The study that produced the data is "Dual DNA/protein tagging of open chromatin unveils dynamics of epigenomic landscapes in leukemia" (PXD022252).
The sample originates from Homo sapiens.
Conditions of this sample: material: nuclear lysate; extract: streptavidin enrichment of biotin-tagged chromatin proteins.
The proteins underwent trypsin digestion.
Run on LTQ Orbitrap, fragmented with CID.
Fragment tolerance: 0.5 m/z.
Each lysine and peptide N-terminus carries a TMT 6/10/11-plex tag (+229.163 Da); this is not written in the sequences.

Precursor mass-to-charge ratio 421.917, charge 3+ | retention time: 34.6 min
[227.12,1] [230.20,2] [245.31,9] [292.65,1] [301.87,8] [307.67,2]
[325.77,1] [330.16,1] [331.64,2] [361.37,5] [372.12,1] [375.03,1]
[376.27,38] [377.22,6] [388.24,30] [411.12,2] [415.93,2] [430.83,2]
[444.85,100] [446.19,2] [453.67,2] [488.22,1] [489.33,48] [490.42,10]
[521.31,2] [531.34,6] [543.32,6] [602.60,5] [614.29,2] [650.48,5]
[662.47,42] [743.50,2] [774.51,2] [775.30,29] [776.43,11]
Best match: DDAMLLK
Confidence: 0.65
Other candidates: MEDGLIK (0.10)
Measured neutral mass: 1262.729 Da
Annotated peaks, assuming the first:
- y1, 376.27
- y2, 489.33
- y2^2, 245.31
- y3, 602.60
- y3^2, 301.87
- b3, 531.34
- b4, 662.47
- b5, 775.30
- b5^2, 388.24
- b6^2, 444.85
- y1 isotope, 377.22
- y2 isotope, 490.42
- b5 isotope, 776.43